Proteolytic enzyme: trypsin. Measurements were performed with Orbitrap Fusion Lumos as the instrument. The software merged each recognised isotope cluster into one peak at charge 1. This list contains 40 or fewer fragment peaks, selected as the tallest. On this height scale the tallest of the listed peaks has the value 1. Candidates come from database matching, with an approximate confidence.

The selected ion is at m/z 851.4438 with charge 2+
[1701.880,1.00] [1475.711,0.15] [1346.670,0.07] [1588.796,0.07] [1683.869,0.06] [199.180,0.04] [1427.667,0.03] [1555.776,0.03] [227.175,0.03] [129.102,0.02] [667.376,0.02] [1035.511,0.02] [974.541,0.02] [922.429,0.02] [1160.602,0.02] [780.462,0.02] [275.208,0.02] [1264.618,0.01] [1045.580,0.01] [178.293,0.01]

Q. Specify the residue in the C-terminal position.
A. It is lysine (K).

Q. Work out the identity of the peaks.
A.
- 1701.880: precursor
- 1475.711: y12
- 1346.670: y11
- 1588.796: y13
- 199.180: a2
- 1555.776: b13
- 227.175: b2
- 129.102: y1-H2O
- 667.376: y5
- 1035.511: b9
- 974.541: y7
- 922.429: b8
- 1160.602: y9
- 780.462: y6
- 275.208: y2
- 1264.618: b11
- 1045.580: y8

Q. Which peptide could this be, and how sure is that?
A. LLEGEDAH(+57.02)LTQYKK
How sure: probable, 90%

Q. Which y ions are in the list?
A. y2, y5, y6, y7, y8, y9, y11, y12 and y13.

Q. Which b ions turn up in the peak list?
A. b2, b8, b9, b11 and b13.

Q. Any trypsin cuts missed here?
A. 1, located after K13.

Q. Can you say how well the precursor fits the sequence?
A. By calculation the m/z is 851.4440, which means an error of -0.2 ppm.